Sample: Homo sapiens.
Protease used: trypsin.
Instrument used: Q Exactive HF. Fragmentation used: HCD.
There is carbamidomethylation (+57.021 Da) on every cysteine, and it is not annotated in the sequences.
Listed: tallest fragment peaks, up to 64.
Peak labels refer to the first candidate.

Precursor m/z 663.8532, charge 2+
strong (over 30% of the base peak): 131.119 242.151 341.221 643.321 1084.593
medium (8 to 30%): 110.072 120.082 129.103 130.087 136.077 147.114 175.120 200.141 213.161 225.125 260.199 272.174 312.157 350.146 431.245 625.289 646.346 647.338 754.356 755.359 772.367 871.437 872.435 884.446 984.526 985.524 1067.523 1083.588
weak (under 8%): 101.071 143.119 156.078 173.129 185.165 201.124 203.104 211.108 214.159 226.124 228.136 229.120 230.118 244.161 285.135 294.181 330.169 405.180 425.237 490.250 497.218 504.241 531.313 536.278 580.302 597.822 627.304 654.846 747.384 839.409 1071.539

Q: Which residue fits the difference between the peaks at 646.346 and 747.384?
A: A residue mass of 101.048, that of threonine (T), matches the observed gap of 101.038.

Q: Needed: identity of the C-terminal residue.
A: Lysine, i.e. K.

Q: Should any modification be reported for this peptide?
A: Yes. Modification list: acetylation on the N-terminus.

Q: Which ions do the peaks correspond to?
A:
110.072  immonium H
129.103  y1-H2O
130.087  y1-NH3
147.114  y1
201.124  a2
211.108  b2-H2O
229.120  b2
260.199  y2
312.157  b3-H2O
330.169  b3
425.237  b4-H2O
531.313  y5
580.302  b5
646.346  y6
654.846  precursor-H2O²⁺
747.384  y7
884.446  y8
1067.523  b10

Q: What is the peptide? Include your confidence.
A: {"[Acetyl]-SVTLHTDVGDIK": 0.99}
Likely co-fragmented peptide: IQVLVEPDHFK (2+, m/z 662.87): b2 242.151, y2 294.181, b3 341.221, y3 431.245, y5 643.321, y6 772.367, y7 871.437, y8 984.526, y9 1083.588